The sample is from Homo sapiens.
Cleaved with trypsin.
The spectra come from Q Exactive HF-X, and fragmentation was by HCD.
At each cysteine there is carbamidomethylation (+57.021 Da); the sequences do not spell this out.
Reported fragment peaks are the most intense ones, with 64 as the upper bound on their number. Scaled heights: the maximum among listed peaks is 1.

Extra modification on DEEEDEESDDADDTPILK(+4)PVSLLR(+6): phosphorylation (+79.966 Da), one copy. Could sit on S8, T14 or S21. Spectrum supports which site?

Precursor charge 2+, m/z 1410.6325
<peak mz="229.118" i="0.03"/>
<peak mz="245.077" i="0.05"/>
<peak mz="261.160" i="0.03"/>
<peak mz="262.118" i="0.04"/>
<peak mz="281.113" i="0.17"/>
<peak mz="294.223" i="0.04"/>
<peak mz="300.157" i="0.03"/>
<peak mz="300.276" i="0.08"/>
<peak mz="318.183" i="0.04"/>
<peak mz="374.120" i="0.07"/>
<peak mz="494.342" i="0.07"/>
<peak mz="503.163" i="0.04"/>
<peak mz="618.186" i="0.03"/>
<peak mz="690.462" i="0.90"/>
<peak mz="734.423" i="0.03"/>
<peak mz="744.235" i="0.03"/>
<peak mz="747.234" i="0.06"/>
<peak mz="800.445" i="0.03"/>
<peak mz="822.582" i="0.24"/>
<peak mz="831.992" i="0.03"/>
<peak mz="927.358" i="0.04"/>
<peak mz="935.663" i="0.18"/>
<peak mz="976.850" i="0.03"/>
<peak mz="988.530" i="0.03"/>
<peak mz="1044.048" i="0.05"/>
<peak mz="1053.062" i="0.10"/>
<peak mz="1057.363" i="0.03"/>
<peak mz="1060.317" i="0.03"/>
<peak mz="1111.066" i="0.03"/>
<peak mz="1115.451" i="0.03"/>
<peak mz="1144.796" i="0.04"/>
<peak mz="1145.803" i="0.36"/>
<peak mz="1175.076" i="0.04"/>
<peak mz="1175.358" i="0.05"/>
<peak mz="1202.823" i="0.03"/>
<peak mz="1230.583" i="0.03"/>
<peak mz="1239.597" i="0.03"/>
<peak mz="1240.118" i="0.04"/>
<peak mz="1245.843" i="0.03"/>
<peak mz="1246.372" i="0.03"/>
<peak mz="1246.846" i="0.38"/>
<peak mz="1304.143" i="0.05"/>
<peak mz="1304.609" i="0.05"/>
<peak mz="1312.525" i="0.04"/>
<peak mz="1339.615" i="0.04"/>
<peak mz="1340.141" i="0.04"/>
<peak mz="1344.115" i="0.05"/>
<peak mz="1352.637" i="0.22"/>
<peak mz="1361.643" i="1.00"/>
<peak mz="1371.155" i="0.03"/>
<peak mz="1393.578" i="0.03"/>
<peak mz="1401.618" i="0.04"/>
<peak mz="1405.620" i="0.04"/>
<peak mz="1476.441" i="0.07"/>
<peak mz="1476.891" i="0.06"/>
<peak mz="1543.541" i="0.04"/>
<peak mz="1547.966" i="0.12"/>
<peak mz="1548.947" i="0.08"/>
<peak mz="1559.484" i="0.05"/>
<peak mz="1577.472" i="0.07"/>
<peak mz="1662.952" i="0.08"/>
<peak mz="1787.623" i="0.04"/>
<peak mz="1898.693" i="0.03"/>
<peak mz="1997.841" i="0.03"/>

The modified residue is S8: DEEEDEES(ph)DDADDTPILK(+4)PVSLLR(+6). For y11 at 1246.846, y14 at 1547.966 and y15 at 1662.952, S8 gives a match and placement on T14 gives none. The modification must be on S8, not on S21, to fit y6 at 690.462, y10 at 1145.803 and y11 at 1246.846.

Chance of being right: 99%
Identified fragments: 294.223 y2, 494.342 y4, 690.462 y6, 822.582 y7, 935.663 y8, 1145.803 y10, 1246.846 y11, 1476.891 y13, 1547.966 y14, 1662.952 y15, 831.992 y15²⁺, 245.077 b2, 374.120 b3, 503.163 b4, 618.186 b5, 747.234 b6, 988.530 y18-H3PO4²⁺, 1053.062 y19-H3PO4²⁺, 1175.076 y21-H3PO4²⁺, 1239.597 y22-H3PO4²⁺, 1304.143 y23-H3PO4²⁺, 1344.115 y23-H2O²⁺, 1060.317 b9-H3PO4, 1175.358 b10-H3PO4, 1246.372 b11-H3PO4, 1476.441 b13-H3PO4, 1577.472 b14-H3PO4, 1787.623 b16-H3PO4, 1361.643 precursor-H3PO4²⁺, 1401.618 precursor-H2O²⁺